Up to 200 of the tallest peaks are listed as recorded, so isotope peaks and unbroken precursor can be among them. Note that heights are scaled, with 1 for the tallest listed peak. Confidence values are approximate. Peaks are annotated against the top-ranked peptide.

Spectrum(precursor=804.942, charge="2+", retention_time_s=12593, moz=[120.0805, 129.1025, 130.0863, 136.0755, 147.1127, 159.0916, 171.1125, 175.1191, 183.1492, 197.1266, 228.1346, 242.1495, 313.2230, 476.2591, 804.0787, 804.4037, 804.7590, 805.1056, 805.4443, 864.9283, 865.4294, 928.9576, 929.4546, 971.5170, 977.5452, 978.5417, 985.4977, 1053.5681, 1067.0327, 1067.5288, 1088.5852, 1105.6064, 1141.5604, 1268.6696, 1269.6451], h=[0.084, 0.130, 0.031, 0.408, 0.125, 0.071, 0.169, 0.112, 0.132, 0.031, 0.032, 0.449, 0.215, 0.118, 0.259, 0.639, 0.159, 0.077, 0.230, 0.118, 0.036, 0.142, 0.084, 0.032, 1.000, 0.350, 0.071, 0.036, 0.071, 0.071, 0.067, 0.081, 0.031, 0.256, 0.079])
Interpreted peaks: 147.1127 -> y1 +K; 977.5452 -> y9; 1105.6064 -> y10 +Q; 1268.6696 -> y11 +Y; 171.1125 -> b2 +LG; 242.1495 -> b3 +A; 129.1025 -> y1-H2O; 130.0863 -> y1-NH3; 1088.5852 -> y10-NH3; 228.1346 -> internal GAV; 120.0805 -> immonium F; 136.0755 -> immonium Y; 978.5417 -> y9 M+1
Assignment: LGAVYQPLFTAFGPK - 85%
PTMs: none
Formula: C79H117N17O19
Share of listed intensity explained: 53%
Bonds covered: 6 of 14
Protein match: Acyl-CoA synthetase (PP_2213, Q88KS6)
Position in protein: 118-132
Measured neutral mass: 1607.869 Da
Order not shown by the fragments: L1-G2, P7-P14

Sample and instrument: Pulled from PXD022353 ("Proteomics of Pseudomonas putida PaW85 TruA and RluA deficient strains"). The sample under study is from Pseudomonas putida KT2440. The sample: strain: PaW85 (KT2440 isogenic); material: whole cells; genotype: wild type; medium: M9 glucose + casamino acids; time: mid-log phase. Proteins were proteolysed with trypsin. The instrument used was LTQ Orbitrap XL.